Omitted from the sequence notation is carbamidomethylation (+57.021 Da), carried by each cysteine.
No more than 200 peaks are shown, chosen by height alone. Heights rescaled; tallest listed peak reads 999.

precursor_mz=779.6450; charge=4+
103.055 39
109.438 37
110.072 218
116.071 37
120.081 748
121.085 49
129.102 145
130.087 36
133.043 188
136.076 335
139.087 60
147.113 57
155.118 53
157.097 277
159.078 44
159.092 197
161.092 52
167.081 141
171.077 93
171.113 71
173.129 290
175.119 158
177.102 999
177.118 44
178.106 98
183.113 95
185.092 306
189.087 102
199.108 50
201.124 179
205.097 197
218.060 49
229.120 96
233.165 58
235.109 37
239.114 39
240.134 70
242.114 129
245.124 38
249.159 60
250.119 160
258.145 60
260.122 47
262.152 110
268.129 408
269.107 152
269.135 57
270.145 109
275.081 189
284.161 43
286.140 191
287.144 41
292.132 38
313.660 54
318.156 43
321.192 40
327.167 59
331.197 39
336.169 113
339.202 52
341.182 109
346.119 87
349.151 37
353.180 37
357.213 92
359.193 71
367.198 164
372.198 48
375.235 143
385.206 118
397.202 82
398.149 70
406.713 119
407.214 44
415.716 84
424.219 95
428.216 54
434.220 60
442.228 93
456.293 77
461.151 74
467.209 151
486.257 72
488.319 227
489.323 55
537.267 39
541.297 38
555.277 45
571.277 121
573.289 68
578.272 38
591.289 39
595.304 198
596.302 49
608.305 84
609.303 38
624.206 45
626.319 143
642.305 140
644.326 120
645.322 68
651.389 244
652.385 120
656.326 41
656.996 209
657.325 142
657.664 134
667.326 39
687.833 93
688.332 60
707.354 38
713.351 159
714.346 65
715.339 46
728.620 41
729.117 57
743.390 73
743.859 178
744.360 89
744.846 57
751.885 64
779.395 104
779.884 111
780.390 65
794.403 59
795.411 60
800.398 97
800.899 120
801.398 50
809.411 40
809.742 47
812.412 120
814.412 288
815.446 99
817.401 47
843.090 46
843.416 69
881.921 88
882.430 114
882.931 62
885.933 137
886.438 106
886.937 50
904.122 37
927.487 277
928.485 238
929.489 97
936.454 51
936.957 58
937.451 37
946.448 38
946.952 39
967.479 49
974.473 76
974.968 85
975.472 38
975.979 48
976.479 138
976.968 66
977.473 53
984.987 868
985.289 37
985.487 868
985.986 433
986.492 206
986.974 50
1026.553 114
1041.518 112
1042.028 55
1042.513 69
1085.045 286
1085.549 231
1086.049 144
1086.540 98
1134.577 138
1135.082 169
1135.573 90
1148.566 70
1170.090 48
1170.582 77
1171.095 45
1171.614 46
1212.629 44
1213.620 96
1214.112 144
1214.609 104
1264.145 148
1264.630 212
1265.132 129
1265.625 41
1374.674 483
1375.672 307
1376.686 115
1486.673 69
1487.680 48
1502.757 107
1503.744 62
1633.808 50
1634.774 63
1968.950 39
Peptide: GFPSTVTSAVSIPTHMKPEGYNYYLLSR
Probability correct: 0.99
Chemical formula: C142H215N35O42S
Matched intensity: 61%
Bonds covered: 19 of 27
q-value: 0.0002
Species: Salmo salar
Observed mass: 3114.551 Da
Residues whose order the peaks leave open: G1-F2, P3-V6, P18-E19, G20-Y23
Interpreted peaks:
- y1, 175.119
- y2, 262.152
- y3, 375.235
- y4, 488.319
- y5, 651.389
- y9, 1148.566
- y11, 1374.674
- y11^2, 687.833
- y12, 1502.757
- y12^2, 751.885
- y13, 1633.808
- y13^2, 817.401
- y14^2, 885.933
- y15^2, 936.454
- y16, 1968.950
- y16^2, 984.987
- y16^3, 656.996
- y17^2, 1041.518
- y18^2, 1085.045
- y19^2, 1134.577
- y20^2, 1170.090
- y21^2, 1213.620
- y21^3, 809.411
- y22^2, 1264.145
- y22^3, 843.090
- y26^4, 728.620
- b2, 205.097
- y2-17, 245.124
- y8-18^2, 537.267
- y16-17^2, 976.479
- a2, 177.102
- int PS-28, 157.097
- int SA, 159.078
- int ST-28, 161.092
- int PS-18, 167.081
- int ST-18, 171.077
- int AV, 171.113
- int TV-28, 173.129
- int TV-18, 183.113
- int PS, 185.092
- int ST, 189.087
- int PT, 199.108
- int TV, 201.124
- int TH, 239.114
- int SAV-18, 240.134
- int TSA-18, 242.114
- int SAV, 258.145
- int TSA, 260.122
- int PST-18, 268.129
- int HM, 269.107
- int PST, 286.140
- int PTH-18, 318.156
- int PTH, 336.169
- int VTSA, 359.193
- int PSTV, 385.206
- int HMK, 397.202
- int PTHM, 467.209
- int PSTVT, 486.257
- int PSTVTS, 573.289
- int PTHMK, 595.304
- Imm-H, 110.072
- Imm-F, 120.081
- Imm-Y, 136.076
- Imm-F isotope, 121.085
- a2 isotope, 178.106
- int PST-18 isotope, 269.135
- int PST isotope, 287.144
- y4 isotope, 489.323
- int PTHMK isotope, 596.302
- y16^3 isotope, 657.325
- y16^3 2nd isotope, 657.664
- y11^2 isotope, 688.332
- y21^3 isotope, 809.742
- y14^2 isotope, 886.438
- y14^2 2nd isotope, 886.937
- y15^2 isotope, 936.957
- y15^2 2nd isotope, 937.451
- y16^2 isotope, 985.487
- y16^2 2nd isotope, 985.986
- y16^2 3rd isotope, 986.492
- y17^2 isotope, 1042.028
- y18^2 isotope, 1085.549
- y18^2 2nd isotope, 1086.049
- y19^2 isotope, 1135.082
- y20^2 isotope, 1170.582
- y21^2 isotope, 1214.112
- y21^2 2nd isotope, 1214.609
- y11 isotope, 1375.672
- y11 2nd isotope, 1376.686

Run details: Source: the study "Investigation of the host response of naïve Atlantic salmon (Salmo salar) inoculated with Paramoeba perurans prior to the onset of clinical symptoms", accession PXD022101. The sample under study is from Salmo salar. Proteins were subjected to digestion with trypsin. MS instrument: Q Exactive | fragmentation: HCD.